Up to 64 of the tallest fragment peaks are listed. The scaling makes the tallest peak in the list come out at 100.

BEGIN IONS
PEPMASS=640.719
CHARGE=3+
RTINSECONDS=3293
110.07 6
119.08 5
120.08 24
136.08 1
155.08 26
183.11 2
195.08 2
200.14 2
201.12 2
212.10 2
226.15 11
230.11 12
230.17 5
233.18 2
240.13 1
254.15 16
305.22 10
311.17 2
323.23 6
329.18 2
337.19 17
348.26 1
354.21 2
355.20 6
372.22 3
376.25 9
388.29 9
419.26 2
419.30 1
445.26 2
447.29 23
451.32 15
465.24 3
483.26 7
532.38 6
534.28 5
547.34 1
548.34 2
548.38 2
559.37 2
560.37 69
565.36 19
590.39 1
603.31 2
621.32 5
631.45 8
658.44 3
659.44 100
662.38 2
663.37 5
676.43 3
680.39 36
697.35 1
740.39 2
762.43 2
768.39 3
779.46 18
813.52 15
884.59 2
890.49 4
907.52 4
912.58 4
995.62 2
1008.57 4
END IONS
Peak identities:
y1 +K(tmtpro)	451.32
y2 +N	565.36
y3 +D	680.39
y4 +V	779.46
y5 +Q	907.52
y6 +T	1008.57
b1 +(tmtpro)-A	376.25
b2 +A	447.29
b3 +L	560.37
b4 +V	659.44
b6 +PG	813.52
b7 +V	912.58
y2-NH3	548.34
y3-H2O	662.38
y3-NH3	663.37
y4-NH3	762.43
y5-NH3	890.49
y5-H2O++	445.26
b8-H2O	995.62
a1	348.26
a2	419.30
a3	532.38
a4	631.45
a7	884.59
internal-PG	155.08
internal-VT-H2O	183.11
internal-VT	201.12
internal-TQ-H2O	212.10
internal-TQ	230.11
internal-VPG	254.15
internal-VTQ-H2O	311.17
internal-VTQ	329.18
internal-PGVT	355.20
internal-PGVTQ	483.26
tag ion	305.22
Possible peptides:
  (tmtpro)-AALVPGVTQVDNK(tmtpro): secure
Modified residues: a TMTpro tag on the N-terminus and a TMTpro tag on K13; Calculated mass: 1919.1337 Da; Matched intensity: 77%; Bonds covered: 11 of 12; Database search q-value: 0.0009; Source protein: Ribosome assembly protein METTL17, mitochondrial (METTL17, Q9H7H0); Position in protein: 28-40; Taxon: Homo sapiens; Neutral mass: 1919.135 Da; Termini: one end was not made by the enzyme

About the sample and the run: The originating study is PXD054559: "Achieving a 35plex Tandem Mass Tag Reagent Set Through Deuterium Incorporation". The sample was taken from Homo sapiens. Experimental condition: material: cells. Protein cleavage by trypsin. MS2 fragmentation method: HCD.